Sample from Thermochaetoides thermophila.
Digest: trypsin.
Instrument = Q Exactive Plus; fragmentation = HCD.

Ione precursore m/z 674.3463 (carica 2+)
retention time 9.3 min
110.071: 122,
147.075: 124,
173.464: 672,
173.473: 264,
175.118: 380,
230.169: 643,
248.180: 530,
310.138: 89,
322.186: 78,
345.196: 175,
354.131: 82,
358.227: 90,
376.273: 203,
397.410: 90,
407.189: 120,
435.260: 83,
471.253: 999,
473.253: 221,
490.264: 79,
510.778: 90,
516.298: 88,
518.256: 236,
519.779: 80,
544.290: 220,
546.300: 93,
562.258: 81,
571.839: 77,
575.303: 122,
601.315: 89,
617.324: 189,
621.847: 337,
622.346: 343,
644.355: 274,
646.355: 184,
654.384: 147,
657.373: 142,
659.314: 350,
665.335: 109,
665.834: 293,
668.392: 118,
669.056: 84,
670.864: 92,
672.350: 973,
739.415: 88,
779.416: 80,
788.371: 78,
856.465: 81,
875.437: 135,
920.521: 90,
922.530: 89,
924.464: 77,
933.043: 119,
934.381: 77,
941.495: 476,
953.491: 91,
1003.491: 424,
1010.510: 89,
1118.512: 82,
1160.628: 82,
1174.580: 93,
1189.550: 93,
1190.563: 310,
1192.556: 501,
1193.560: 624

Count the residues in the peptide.
A total of 10 residues.

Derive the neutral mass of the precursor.
Neutral mass: 1346.678 Da; formula: (m/z − 1.00728) × 2.

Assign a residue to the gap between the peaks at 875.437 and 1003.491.
Taking the difference yields 128.054, in agreement with glutamine (Q), residue mass 128.059.

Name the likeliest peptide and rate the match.
(+229.16)-DQAQPPSGYR
Match probability: 0.99

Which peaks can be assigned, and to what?
y1 175.118
tag ion 230.169
b1 345.196
b2 473.253
a3 516.298
b3 544.290
y5-NH3 562.258
a4 644.355
y6-NH3 659.314
precursor-H2O++ 665.335
precursor-NH3++ 665.834
b4 672.350
y8 875.437
b7 953.491
y9 1003.491
b8 1010.510

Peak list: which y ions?
y1, y8 and y9.

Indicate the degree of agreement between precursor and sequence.
From the calculated m/z, 674.3464, an error of -0.1 ppm follows.

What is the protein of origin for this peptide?
Protein-lysine N-methyltransferase EFM4 (EFM4, G0S6J0, Chaetomium thermophilum), residues 558 to 567.